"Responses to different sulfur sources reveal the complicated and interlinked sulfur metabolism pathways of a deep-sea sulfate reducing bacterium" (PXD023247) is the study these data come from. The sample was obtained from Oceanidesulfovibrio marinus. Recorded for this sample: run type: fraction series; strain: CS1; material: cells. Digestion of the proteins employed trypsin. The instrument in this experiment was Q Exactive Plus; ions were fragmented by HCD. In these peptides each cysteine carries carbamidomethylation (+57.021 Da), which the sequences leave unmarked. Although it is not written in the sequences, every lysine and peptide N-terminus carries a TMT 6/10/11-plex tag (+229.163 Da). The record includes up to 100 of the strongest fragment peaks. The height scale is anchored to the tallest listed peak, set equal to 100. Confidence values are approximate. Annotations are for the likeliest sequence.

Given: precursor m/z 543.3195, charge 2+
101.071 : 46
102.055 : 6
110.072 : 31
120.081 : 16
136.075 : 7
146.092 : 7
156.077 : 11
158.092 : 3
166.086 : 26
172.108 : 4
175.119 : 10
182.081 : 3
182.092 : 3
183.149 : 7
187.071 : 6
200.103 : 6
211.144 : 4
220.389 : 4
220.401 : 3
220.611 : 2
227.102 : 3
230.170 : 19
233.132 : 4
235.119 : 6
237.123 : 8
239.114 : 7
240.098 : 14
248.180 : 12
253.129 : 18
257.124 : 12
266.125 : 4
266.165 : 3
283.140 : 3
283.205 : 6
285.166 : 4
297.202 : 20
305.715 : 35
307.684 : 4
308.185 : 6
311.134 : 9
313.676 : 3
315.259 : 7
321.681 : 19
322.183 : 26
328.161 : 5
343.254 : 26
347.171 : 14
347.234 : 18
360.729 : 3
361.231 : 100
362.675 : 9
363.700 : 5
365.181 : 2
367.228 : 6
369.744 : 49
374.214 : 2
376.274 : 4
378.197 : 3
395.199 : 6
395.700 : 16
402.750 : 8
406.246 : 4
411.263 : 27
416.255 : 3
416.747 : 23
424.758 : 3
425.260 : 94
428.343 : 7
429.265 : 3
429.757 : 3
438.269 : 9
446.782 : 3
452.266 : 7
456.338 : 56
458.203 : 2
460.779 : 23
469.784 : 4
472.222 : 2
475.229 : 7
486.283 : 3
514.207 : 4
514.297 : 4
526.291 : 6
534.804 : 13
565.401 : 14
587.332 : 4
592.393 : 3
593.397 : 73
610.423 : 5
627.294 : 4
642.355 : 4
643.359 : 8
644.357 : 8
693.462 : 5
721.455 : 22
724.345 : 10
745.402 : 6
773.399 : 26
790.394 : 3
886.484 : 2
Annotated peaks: y1 = 166.086 | y2 = 237.123 | y3 = 365.181 | b1 = 343.254 | b2 = 456.338 | b3 = 593.397 | b4 = 721.455 | b4^2 = 361.231 | b5^2 = 425.260 | b6^2 = 460.779 | y3-18 = 347.171 | y4-18 = 475.229 | b5-18^2 = 416.255 | b5-17^2 = 416.747 | b6-17^2 = 452.266 | a1 = 315.259 | a2 = 428.343 | a3 = 565.401 | a4 = 693.462 | precursor-17^2 = 534.804 | int QA-28 = 172.108 | int QA = 200.103 | int QQ = 257.124 | int HQ = 266.125 | int QQA = 328.161 | imm(Q) = 101.071 | imm(H) = 110.072 | imm(F) = 120.081 | intact tag = 230.170
Peptide matches: {"LIHQQAF": "95%"}
Chemical formula: C48[13C]4H81N12[15N]O12
Monoisotopic mass: 1084.6232 Da
Intensity explained: 54%
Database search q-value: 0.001
Precursor neutral mass: 1084.624 Da